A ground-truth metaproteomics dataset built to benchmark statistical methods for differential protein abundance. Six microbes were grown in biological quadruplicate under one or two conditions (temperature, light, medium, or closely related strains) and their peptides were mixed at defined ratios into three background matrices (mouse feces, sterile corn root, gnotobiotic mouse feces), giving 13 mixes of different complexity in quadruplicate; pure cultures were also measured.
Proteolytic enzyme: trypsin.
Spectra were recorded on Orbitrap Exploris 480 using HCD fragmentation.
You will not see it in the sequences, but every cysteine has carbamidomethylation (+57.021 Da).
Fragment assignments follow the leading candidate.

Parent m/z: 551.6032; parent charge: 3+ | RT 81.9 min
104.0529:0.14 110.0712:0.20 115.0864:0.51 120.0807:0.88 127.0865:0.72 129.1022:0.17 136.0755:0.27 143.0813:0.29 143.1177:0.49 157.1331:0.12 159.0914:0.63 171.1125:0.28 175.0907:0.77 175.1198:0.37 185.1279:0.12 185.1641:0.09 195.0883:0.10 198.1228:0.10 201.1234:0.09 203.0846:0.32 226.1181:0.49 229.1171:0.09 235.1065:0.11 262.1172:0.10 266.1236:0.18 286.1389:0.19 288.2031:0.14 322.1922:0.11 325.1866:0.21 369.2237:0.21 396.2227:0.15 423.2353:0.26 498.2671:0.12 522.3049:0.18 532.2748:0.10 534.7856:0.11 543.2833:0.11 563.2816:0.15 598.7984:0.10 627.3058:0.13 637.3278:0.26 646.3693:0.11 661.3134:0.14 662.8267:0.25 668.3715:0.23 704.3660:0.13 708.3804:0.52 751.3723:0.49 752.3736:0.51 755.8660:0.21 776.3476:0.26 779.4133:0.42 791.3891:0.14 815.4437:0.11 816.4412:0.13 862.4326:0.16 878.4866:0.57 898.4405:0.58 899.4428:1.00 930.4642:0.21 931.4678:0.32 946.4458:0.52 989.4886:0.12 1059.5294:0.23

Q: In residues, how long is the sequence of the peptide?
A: It contains 15 residues.

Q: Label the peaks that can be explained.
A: immonium H 110.0712, a(2)+ 115.0864, b(2)+ 143.0813, immonium W 159.0914, y(1)+ 175.1198, internal AGH 266.1236, y(2)+ 288.2031, y(4)+ 532.2748, y(10)++ 598.7984, y(11)++ 627.3058, y(5)+ 661.3134, y(12)++ 662.8267, y(13)++ 755.8660, y(6)+ 776.3476, y(14)++ 791.3891, y(8)+ 946.4458, y(9)+ 1059.5294

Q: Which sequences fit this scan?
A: AAWAGHLGIDEDELR [almost certain]
Probable second peptide in the scan: AVDFGIEPPR (2+, m/z 550.79): b(2)+ 171.1125, b(3)+ 286.1389, y(3)+ 369.2237, y(4)+ 498.2671, y(6)+ 668.3715, y(7)+ 815.4437, y(8)+ 930.4642